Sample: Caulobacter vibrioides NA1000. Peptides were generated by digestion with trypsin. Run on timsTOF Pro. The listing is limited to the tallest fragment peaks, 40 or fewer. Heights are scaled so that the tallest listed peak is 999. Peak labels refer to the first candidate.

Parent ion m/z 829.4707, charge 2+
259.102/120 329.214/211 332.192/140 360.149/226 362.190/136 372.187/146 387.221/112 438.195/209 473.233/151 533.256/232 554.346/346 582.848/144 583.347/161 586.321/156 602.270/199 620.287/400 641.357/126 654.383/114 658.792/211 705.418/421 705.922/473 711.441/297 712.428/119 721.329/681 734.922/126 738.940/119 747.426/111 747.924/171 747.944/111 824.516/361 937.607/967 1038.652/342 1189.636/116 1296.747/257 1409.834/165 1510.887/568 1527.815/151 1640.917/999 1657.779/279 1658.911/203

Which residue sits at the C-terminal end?
Glutamate, written E.

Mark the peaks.
  362.190 y3 +LTE
  533.256 y5 +GN
  620.287 y6 +S
  721.329 y7 +T
  387.221 b4
  711.441 b7 +KPV
  824.516 b8 +L
  937.607 b9 +I
  1038.652 b10 +T
  1296.747 b13 +SGN
  1409.834 b14 +L
  705.418 b14++
  1510.887 b15 +T
  602.270 y6-H2O
  554.346 b11-H2O++
  582.848 b12-H2O++
  583.347 b12-NH3++
  747.426 b15-NH3++
  259.102 internal SGN
  360.149 internal TSGN
  372.187 internal SGNL
  705.922 b14++ M+1
  747.924 b15-NH3++ M+1

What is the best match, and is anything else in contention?
SVSLKPVLITSGNLTE (confidence 99%)

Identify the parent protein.
Inositol ABC transporter, periplasmic inositol-binding protein IbpA (ibpA, A0A0H3C834), residues 303 to 318.

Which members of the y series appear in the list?
y3, y5, y6 and y7.

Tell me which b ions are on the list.
b4, b7, b8, b9, b10, b13, b14 and b15.

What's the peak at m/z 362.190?
Ion y3 is the peak at m/z 362.190: the last 3 residues (LTE), charge 1+.